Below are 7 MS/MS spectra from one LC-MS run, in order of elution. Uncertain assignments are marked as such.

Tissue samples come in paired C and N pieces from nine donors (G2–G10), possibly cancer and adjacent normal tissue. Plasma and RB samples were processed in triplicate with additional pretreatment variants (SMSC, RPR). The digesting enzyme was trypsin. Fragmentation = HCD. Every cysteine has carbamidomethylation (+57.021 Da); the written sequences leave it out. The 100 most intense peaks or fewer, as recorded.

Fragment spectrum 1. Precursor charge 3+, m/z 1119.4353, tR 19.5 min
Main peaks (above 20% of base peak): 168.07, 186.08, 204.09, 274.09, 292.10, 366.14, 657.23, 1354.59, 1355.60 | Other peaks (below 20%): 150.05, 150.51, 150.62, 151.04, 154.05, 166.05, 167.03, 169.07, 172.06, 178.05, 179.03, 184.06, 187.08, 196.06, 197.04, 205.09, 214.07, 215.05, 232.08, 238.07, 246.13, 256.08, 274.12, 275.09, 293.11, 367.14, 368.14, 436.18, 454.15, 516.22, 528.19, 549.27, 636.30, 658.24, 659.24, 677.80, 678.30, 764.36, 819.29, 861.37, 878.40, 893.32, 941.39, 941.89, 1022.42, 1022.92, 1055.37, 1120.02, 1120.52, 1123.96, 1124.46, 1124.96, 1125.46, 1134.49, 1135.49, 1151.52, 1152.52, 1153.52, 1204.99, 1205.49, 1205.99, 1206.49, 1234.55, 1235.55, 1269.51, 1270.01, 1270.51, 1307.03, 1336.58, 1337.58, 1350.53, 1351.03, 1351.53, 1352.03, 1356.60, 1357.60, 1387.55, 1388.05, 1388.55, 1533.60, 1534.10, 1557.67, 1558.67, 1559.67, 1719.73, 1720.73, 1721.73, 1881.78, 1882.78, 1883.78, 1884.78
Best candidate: CIN[+2204.7724]QSICEK
Conf.: very likely, 90%
Bonds covered: 5 of 8
Annotation:
436.18 → y3
549.27 → y4
636.30 → y5
764.36 → y6
878.40 → y7
274.12 → b2
516.22 → b4
861.37 → y7-NH3
246.13 → a2
168.07 → HexNAc-2H2O oxonium
186.08 → HexNAc-H2O oxonium
204.09 → HexNAc oxonium
274.09 → NeuAc-H2O oxonium
292.10 → NeuAc oxonium
366.14 → HexHexNAc oxonium
528.19 → Hex2HexNAc oxonium
657.23 → HexHexNAcNeuAc oxonium
677.80 → Y1 2+
941.39 → Y4 2+
1022.42 → Y5 2+
1151.52 → Y0
1354.59 → Y1
1557.67 → Y2
1719.73 → Y3
1881.78 → Y4
169.07 → HexNAc-2H2O oxonium isotope
187.08 → HexNAc-H2O oxonium isotope
205.09 → HexNAc oxonium isotope
275.09 → NeuAc-H2O oxonium isotope
293.11 → NeuAc oxonium isotope
367.14 → HexHexNAc oxonium isotope
368.14 → HexHexNAc oxonium 2nd isotope
658.24 → HexHexNAcNeuAc oxonium isotope
659.24 → HexHexNAcNeuAc oxonium 2nd isotope
678.30 → Y1 2+ isotope
941.89 → Y4 2+ isotope
1022.92 → Y5 2+ isotope
1152.52 → Y0 isotope
1153.52 → Y0 2nd isotope
1355.60 → Y1 isotope
1356.60 → Y1 2nd isotope
1357.60 → Y1 3rd isotope
1558.67 → Y2 isotope
1559.67 → Y2 2nd isotope
1720.73 → Y3 isotope
1721.73 → Y3 2nd isotope
1882.78 → Y4 isotope
1883.78 → Y4 2nd isotope
1884.78 → Y4 3rd isotope

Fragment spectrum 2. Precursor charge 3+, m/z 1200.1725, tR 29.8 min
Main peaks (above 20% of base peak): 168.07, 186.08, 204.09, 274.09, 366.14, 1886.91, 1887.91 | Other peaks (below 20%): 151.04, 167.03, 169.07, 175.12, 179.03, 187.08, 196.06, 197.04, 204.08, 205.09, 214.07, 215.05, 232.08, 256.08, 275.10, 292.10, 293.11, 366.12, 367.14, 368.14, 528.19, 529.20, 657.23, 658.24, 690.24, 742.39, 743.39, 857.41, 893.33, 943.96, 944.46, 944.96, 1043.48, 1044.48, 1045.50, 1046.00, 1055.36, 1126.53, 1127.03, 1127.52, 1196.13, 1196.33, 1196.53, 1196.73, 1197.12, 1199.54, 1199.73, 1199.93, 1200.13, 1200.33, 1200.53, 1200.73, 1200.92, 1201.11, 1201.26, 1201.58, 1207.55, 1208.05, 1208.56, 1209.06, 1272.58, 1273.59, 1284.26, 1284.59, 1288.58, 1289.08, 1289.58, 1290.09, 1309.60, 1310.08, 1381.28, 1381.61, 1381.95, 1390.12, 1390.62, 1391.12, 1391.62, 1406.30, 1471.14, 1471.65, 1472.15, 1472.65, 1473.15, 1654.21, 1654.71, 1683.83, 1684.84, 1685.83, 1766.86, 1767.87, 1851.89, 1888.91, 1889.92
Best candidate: LAN[+1913.6770]LTQGEDQYYLR selected as M+1
Conf.: very likely, 90%
Bonds covered: 5 of 13
Annotation:
175.12 → y1
742.39 → y5
857.41 → y6
1043.48 → y8
1272.58 → y10
168.07 → HexNAc-2H2O oxonium
186.08 → HexNAc-H2O oxonium
204.09 → HexNAc oxonium
274.09 → NeuAc-H2O oxonium
292.10 → NeuAc oxonium
366.14 → HexHexNAc oxonium
528.19 → Hex2HexNAc oxonium
657.23 → HexHexNAcNeuAc oxonium
943.96 → Y1 2+
1045.50 → Y2 2+
1126.53 → Y3 2+
1207.55 → Y4 2+
1288.58 → Y5 2+
1683.83 → Y0
1886.91 → Y1
169.07 → HexNAc-2H2O oxonium isotope
187.08 → HexNAc-H2O oxonium isotope
205.09 → HexNAc oxonium isotope
275.10 → NeuAc-H2O oxonium isotope
293.11 → NeuAc oxonium isotope
367.14 → HexHexNAc oxonium isotope
368.14 → HexHexNAc oxonium 2nd isotope
529.20 → Hex2HexNAc oxonium isotope
658.24 → HexHexNAcNeuAc oxonium isotope
743.39 → y5 isotope
944.46 → Y1 2+ isotope
944.96 → Y1 2+ 2nd isotope
1044.48 → y8 isotope
1046.00 → Y2 2+ isotope
1127.03 → Y3 2+ isotope
1127.52 → Y3 2+ 2nd isotope
1208.05 → Y4 2+ isotope
1208.56 → Y4 2+ 2nd isotope
1209.06 → Y4 2+ 3rd isotope
1273.59 → y10 isotope
1289.08 → Y5 2+ isotope
1289.58 → Y5 2+ 2nd isotope
1684.84 → Y0 isotope
1685.83 → Y0 2nd isotope
1887.91 → Y1 isotope
1888.91 → Y1 2nd isotope
1889.92 → Y1 3rd isotope

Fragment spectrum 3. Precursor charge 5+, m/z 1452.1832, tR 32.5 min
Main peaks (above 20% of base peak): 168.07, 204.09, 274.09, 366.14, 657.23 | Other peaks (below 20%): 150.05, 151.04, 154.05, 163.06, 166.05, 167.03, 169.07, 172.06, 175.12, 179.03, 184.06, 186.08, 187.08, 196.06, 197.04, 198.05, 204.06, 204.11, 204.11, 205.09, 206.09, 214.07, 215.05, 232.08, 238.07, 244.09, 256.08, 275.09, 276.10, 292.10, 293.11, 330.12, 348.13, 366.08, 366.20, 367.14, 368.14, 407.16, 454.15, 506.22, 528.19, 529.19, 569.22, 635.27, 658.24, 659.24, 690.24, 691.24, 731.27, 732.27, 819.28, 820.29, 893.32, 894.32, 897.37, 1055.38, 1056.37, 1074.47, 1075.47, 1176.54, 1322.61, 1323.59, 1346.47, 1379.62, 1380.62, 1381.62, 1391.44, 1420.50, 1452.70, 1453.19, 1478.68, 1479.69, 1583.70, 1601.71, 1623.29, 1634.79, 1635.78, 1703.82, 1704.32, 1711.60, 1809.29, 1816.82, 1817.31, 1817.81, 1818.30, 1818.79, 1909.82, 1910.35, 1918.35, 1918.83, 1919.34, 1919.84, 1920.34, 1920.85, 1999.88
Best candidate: unknown

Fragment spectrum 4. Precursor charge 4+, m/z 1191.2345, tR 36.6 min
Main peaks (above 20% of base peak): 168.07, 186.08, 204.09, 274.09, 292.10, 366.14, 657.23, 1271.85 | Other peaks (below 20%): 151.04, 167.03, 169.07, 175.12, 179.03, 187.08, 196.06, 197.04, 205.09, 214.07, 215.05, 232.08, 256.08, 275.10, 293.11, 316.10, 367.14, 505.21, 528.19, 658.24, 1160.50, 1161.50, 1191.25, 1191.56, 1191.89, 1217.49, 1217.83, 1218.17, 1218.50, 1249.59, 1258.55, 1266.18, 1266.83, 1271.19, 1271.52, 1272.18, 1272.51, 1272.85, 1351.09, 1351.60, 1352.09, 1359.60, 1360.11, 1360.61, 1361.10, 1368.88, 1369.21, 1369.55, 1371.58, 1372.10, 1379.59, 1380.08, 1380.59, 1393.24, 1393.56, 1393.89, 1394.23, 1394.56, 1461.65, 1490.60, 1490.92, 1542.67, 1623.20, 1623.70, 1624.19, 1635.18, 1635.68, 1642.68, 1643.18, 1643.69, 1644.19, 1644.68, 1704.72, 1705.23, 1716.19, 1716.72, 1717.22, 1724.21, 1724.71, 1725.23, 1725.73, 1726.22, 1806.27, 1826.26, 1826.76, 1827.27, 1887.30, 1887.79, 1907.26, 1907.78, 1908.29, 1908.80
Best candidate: no confident match

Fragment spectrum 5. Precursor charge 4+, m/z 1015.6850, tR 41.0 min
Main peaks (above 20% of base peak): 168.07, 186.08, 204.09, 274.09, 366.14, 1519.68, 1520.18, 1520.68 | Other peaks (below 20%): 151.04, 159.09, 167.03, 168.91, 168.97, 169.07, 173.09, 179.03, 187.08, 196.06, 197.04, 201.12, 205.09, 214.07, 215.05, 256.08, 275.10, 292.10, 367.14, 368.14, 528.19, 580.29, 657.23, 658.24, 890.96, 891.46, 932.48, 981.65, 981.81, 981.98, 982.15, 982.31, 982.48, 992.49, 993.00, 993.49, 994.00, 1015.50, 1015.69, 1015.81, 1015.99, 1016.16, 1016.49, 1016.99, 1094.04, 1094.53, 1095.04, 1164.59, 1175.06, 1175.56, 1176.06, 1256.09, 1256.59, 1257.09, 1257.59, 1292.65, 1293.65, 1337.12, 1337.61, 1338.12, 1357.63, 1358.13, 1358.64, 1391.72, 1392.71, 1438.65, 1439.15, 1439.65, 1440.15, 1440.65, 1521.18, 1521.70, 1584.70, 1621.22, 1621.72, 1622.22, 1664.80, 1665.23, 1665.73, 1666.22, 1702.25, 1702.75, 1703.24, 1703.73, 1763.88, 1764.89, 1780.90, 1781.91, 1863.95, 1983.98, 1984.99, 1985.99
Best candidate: DLQSLEDILHQVEN[+2278.8092]K
Conf.: very likely, 90%
Bonds covered: 3 of 14
Annotation:
1164.59 → b10
1292.65 → b11
1391.72 → b12
201.12 → a2
168.07 → HexNAc-2H2O oxonium
186.08 → HexNAc-H2O oxonium
204.09 → HexNAc oxonium
274.09 → NeuAc-H2O oxonium
292.10 → NeuAc oxonium
366.14 → HexHexNAc oxonium
528.19 → Hex2HexNAc oxonium
657.23 → HexHexNAcNeuAc oxonium
890.96 → Y0 2+
992.49 → Y1 2+
1094.04 → Y2 2+
1175.06 → Y3 2+
1256.09 → Y4 2+
1337.12 → Y5 2+
1780.90 → Y0
1983.98 → Y1
1015.69 → p 4+
169.07 → HexNAc-2H2O oxonium isotope
187.08 → HexNAc-H2O oxonium isotope
205.09 → HexNAc oxonium isotope
275.10 → NeuAc-H2O oxonium isotope
367.14 → HexHexNAc oxonium isotope
368.14 → HexHexNAc oxonium 2nd isotope
658.24 → HexHexNAcNeuAc oxonium isotope
891.46 → Y0 2+ isotope
993.00 → Y1 2+ isotope
993.49 → Y1 2+ 2nd isotope
994.00 → Y1 2+ 3rd isotope
1094.53 → Y2 2+ isotope
1095.04 → Y2 2+ 2nd isotope
1175.56 → Y3 2+ isotope
1176.06 → Y3 2+ 2nd isotope
1256.59 → Y4 2+ isotope
1257.09 → Y4 2+ 2nd isotope
1257.59 → Y4 2+ 3rd isotope
1293.65 → b11 isotope
1337.61 → Y5 2+ isotope
1338.12 → Y5 2+ 2nd isotope
1392.71 → b12 isotope
1781.91 → Y0 isotope
1984.99 → Y1 isotope
1985.99 → Y1 2nd isotope

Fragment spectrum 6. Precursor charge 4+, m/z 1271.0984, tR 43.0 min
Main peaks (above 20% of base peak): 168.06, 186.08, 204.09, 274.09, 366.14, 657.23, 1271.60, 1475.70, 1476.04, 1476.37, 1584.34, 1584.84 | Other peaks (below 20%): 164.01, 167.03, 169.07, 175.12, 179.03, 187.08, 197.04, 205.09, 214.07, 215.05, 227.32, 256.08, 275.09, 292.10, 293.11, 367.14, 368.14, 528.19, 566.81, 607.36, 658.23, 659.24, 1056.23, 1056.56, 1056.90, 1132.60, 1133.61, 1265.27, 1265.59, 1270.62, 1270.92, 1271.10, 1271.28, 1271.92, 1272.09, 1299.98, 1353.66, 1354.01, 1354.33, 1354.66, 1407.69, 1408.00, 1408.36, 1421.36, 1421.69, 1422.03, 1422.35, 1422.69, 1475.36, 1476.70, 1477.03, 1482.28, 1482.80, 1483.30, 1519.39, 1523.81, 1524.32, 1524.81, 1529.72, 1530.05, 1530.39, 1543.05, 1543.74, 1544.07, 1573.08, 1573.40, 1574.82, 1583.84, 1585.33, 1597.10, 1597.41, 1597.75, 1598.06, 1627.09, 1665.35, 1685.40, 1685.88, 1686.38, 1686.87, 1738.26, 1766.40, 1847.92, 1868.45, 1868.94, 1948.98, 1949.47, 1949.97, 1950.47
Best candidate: LSLHRPALEDLLLGSEAN[+2116.7564]LTCTLTGLR selected as M+1
Conf.: very likely, 90%
Bonds covered: 3 of 26
Annotation:
175.12 → y1
607.36 → b5
1132.60 → b10
566.81 → b10 2+
168.06 → HexNAc-2H2O oxonium
186.08 → HexNAc-H2O oxonium
204.09 → HexNAc oxonium
274.09 → NeuAc-H2O oxonium
292.10 → NeuAc oxonium
366.14 → HexHexNAc oxonium
528.19 → Hex2HexNAc oxonium
657.23 → HexHexNAcNeuAc oxonium
1056.23 → Y1 3+
1482.28 → Y0 2+
1583.84 → Y1 2+
1766.40 → Y3 2+
169.07 → HexNAc-2H2O oxonium isotope
187.08 → HexNAc-H2O oxonium isotope
205.09 → HexNAc oxonium isotope
275.09 → NeuAc-H2O oxonium isotope
293.11 → NeuAc oxonium isotope
367.14 → HexHexNAc oxonium isotope
368.14 → HexHexNAc oxonium 2nd isotope
658.23 → HexHexNAcNeuAc oxonium isotope
659.24 → HexHexNAcNeuAc oxonium 2nd isotope
1056.56 → Y1 3+ isotope
1056.90 → Y1 3+ 2nd isotope
1133.61 → b10 isotope
1584.34 → Y1 2+ isotope
1584.84 → Y1 2+ 2nd isotope
1585.33 → Y1 2+ 3rd isotope

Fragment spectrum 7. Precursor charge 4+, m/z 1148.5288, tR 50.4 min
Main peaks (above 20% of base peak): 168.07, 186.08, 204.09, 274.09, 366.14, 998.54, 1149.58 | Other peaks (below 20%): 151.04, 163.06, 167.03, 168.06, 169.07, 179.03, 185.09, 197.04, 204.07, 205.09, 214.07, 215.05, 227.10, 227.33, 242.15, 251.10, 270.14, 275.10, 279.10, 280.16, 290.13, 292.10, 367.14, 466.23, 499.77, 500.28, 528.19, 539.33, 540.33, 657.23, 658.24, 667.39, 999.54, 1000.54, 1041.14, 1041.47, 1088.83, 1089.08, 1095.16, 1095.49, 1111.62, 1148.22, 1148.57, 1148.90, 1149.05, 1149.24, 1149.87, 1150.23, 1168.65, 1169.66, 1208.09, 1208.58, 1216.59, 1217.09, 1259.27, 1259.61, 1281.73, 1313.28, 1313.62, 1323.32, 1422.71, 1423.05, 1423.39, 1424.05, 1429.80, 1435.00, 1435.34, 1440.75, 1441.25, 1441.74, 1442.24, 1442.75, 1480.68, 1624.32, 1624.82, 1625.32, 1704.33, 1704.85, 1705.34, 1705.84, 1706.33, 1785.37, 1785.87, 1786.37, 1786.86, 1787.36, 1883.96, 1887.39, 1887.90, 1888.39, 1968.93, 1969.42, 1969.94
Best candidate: GMN[+1913.6770]LTVFGGTVTAFLGIPYAQPPLGR
Conf.: very likely, 90%
Bonds covered: 6 of 25
Annotation:
539.33 → y5
667.39 → y6
998.54 → y9
499.77 → y9 2+
1111.62 → y10
1168.65 → y11
1281.73 → y12
168.07 → HexNAc-2H2O oxonium
186.08 → HexNAc-H2O oxonium
204.09 → HexNAc oxonium
274.09 → NeuAc-H2O oxonium
292.10 → NeuAc oxonium
366.14 → HexHexNAc oxonium
528.19 → Hex2HexNAc oxonium
657.23 → HexHexNAcNeuAc oxonium
1440.75 → Y1 2+
1704.33 → Y4 2+
1785.37 → Y5 2+
169.07 → HexNAc-2H2O oxonium isotope
205.09 → HexNAc oxonium isotope
275.10 → NeuAc-H2O oxonium isotope
367.14 → HexHexNAc oxonium isotope
500.28 → y9 2+ isotope
540.33 → y5 isotope
658.24 → HexHexNAcNeuAc oxonium isotope
999.54 → y9 isotope
1000.54 → y9 2nd isotope
1169.66 → y11 isotope
1441.25 → Y1 2+ isotope
1441.74 → Y1 2+ 2nd isotope
1442.24 → Y1 2+ 3rd isotope
1704.85 → Y4 2+ isotope
1705.34 → Y4 2+ 2nd isotope
1705.84 → Y4 2+ 3rd isotope
1785.87 → Y5 2+ isotope
1786.37 → Y5 2+ 2nd isotope
1786.86 → Y5 2+ 3rd isotope